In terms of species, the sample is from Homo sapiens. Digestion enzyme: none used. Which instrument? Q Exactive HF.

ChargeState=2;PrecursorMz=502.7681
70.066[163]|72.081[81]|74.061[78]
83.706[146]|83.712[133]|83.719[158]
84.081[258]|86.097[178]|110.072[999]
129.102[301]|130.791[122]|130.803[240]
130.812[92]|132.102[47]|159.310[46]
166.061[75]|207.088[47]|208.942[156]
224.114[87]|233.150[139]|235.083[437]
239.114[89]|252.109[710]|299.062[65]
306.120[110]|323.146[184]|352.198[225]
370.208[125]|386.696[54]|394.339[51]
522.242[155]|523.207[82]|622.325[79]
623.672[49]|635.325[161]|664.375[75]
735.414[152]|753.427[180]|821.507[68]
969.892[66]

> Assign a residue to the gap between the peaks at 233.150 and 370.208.
It works out to 137.058, which fits histidine (H) (residue mass 137.059).

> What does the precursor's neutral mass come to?
Taking the proton mass 1.00728 off the m/z and then multiplying by 2 gives 1003.522 Da.

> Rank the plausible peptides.
NHAAQLHTL
Reliability: firm

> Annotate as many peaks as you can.
m/z 74.06: Imm-T
m/z 86.10: Imm-L/I
m/z 110.07: Imm-H
m/z 132.10: y1
m/z 224.11: a2
m/z 233.15: y2
m/z 235.08: b2-NH3
m/z 239.11: int HT
m/z 252.11: b2
m/z 306.12: b3-NH3
m/z 323.15: b3
m/z 352.20: y3-H2O
m/z 370.21: y3
m/z 386.70: b7²⁺
m/z 522.24: b5
m/z 635.33: b6
m/z 664.38: y6-H2O
m/z 735.41: y7-H2O
m/z 753.43: y7

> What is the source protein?
MAU2 chromatid cohesion factor homolog (MAU2, Q9Y6X3), residues 376 to 384.

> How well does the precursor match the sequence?
The calculated value is m/z 502.7672, and the resulting error is +1.7 ppm.